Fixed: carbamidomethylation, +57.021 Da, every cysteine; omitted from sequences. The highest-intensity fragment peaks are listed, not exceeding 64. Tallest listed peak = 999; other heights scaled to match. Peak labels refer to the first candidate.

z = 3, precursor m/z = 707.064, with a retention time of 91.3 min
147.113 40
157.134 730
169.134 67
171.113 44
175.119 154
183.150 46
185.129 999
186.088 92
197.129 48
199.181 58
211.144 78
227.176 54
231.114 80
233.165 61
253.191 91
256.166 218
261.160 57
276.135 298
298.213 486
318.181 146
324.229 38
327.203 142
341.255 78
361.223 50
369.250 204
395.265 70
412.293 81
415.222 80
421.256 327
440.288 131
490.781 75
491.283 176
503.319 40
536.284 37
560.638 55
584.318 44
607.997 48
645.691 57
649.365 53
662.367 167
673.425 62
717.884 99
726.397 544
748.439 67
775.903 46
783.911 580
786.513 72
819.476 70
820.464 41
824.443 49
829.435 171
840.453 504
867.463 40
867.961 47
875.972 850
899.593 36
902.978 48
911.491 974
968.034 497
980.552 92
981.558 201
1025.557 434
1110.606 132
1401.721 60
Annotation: y1 175.12 | y3 421.26 | y4 536.28 | y5 649.37 | y6 748.44 | y7 819.48 | y10 1110.61 | y12 2+ 662.37 | y13 2+ 726.40 | y14 2+ 783.91 | y15 2+ 840.45 | y16 2+ 875.97 | y17 2+ 911.49 | y17 3+ 608.00 | y18 2+ 968.03 | y18 3+ 645.69 | b2 185.13 | b3 298.21 | b4 369.25 | b5 440.29 | y13-NH3 2+ 717.88 | y16-NH3 2+ 867.46 | y17-NH3 2+ 902.98 | a2 157.13 | a4 341.26 | a5 412.29 | AV internal 171.11 | QG internal 186.09 | LL-CO internal 199.18 | LL internal 227.18 | LAA internal 256.17 | y16-NH3 2+ isotope 867.96
Best match: ALLAALDQGRPGHAVLDVFR [99%]
Mods: none; Molecular formula: C95H155N29O26; Bond coverage: 14 of 19; Precursor neutral mass: 2118.170 Da; Order not fixed by the main ion series: A1-L2, G9-R10, P11-H13, V18-F19

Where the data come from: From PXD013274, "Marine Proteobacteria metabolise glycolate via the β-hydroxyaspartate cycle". The sample was prepared from Paracoccus denitrificans PD1222. The study asks how marine Proteobacteria assimilate glyoxylate derived from glycolate, and proposes the β-hydroxyaspartate cycle. The proteome of Paracoccus denitrificans grown on glycolate was compared with growth on succinate, with four replicate cultures per carbon source. Conditions of this sample: strain: PD1222; material: cells; time: mid-exponential phase; extract: SDS lysate, tryptic peptides (SP3). Enzyme used for proteolysis: trypsin. MS used: Q Exactive.